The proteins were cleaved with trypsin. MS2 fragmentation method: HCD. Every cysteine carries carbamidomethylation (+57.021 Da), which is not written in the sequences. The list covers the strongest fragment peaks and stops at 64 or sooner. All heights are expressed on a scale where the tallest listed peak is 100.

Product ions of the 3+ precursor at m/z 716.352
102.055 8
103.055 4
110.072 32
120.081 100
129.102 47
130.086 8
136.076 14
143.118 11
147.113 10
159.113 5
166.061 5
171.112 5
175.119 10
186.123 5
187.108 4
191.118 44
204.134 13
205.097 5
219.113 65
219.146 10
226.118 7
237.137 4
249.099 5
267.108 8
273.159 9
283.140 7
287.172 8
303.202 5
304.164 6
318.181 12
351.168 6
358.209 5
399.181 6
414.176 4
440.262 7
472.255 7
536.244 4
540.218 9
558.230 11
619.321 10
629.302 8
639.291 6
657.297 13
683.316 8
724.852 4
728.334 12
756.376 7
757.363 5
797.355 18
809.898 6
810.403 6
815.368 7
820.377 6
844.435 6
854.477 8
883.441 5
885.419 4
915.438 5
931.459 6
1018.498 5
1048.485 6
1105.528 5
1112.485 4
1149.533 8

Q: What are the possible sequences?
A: FAVFGLGNKTYEHFNAM(+15.99)GK (firm, 99%)

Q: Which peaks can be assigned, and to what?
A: y1 at 147.11, y2 at 204.13, y3 at 351.17, y5 at 536.24, y6 at 683.32, y7 at 820.38, y9 at 1112.49, y12^2 at 728.33, y16^2 at 915.44, b2 at 219.11, b3 at 318.18, y1-H2O at 129.10, y1-NH3 at 130.09, y2-H2O at 186.12, y2-NH3 at 187.11, y3-CH4SO at 287.17, y4-CH4SO at 358.21, y6-CH4SO at 619.32, y7-CH4SO at 756.38, y8-CH4SO at 885.42, y9-CH4SO at 1048.49, y10-CH4SO at 1149.53, y16-CH4SO^2 at 883.44, a2 at 191.12, internal AV-CO at 143.12, internal AV at 171.11, internal FG at 205.10, internal EH-H2O at 249.10, internal EH at 267.11, internal VFG at 304.16, internal EHF at 414.18, immonium E at 102.06, immonium H at 110.07, immonium F at 120.08, immonium Y at 136.08

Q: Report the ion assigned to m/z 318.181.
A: Peak at m/z 318.181, assigned b3: the first 3 residues (FAV), charge 1+.